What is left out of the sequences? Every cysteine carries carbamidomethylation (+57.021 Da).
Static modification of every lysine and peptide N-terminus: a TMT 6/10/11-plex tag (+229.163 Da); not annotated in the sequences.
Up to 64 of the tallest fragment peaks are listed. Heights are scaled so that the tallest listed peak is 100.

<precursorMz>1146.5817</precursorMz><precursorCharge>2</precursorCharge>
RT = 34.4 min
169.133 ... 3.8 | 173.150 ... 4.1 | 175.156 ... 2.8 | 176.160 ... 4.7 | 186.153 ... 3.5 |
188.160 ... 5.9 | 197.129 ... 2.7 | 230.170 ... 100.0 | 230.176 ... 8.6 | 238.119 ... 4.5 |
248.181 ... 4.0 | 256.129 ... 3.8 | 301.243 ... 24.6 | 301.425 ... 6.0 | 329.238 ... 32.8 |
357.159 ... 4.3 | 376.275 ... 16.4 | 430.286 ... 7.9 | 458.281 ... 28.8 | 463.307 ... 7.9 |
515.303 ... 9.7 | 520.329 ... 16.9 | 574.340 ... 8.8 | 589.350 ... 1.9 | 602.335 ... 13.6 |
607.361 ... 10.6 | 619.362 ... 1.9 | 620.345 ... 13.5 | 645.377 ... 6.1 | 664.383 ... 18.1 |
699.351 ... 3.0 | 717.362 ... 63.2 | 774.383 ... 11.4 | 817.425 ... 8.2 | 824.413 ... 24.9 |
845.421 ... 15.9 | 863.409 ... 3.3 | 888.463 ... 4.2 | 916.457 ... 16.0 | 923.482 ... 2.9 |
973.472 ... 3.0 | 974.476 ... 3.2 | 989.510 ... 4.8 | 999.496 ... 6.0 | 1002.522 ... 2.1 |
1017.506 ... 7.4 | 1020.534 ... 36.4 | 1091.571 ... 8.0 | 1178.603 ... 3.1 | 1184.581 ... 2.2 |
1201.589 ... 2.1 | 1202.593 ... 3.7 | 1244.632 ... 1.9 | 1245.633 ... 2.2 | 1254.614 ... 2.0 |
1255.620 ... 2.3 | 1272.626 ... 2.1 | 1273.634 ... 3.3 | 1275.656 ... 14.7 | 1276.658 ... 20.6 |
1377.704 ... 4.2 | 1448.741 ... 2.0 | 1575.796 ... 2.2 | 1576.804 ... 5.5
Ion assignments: 376.275 (y1 +K) | 463.307 (y2 +S) | 520.329 (y3 +G) | 607.361 (y4 +S) | 664.383 (y5 +G) | 824.413 (y6 +C) | 923.482 (y7 +V) | 1020.534 (y8 +P) | 1091.571 (y9 +A) | 1178.603 (y10 +S) | 1275.656 (y11 +P) | 1575.796 (y15) | 329.238 (b1 +V) | 458.281 (b2 +E) | 515.303 (b3 +G) | 602.335 (b4 +S) | 717.362 (b5 +N[Deamidated]) | 774.383 (b6 +G) | 845.421 (b7 +A) | 916.457 (b8 +A) | 1017.506 (b9 +T) | 1201.589 (b11 +PS) | 1272.626 (b12 +A) | 589.350 (y4-H2O) | 1002.522 (y8-H2O) | 699.351 (b5-H2O) | 999.496 (b9-H2O) | 1254.614 (b12-H2O) | 301.243 (a1) | 430.286 (a2) | 574.340 (a4) | 817.425 (a7) | 888.463 (a8) | 989.510 (a9) | 1244.632 (a12) | 169.133 (int(PV-CO)) | 197.129 (int(PV)) | 238.119 (int(PSA-H2O)) | 256.129 (int(PSA)) | 357.159 (int(PVC)) | 230.170 (intact tag) | 1245.633 (a12 iso1) | 1255.620 (b12-H2O iso1) | 1273.634 (b12 iso1) | 1276.658 (y11 iso1)
Sequence: VEGSN[Deamidated]GAATPSAPVCGSGSK
Confidence in the match: 99%
Elemental formula: C89[13C]8H160N24[15N]2O35S | Monoisotopic mass: 2291.1469 Da | Cleavages seen: 19 of 19 | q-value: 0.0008 | Protein's organism: Mus musculus | Neutral mass: 2291.149 Da | Residues the ladder does not order: none

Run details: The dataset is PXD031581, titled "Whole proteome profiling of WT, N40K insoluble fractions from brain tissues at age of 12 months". This one is from Mus musculus. Recorded for this sample: run type: fraction series; material: hippocampus; time: 12 months of age; extract: RIPA-insoluble fraction (8 M urea, 2% SDS); tmt mix: wild type and N40K transgenic; fraction: 30. The digestion used trypsin. Setup: Q Exactive HF, HCD.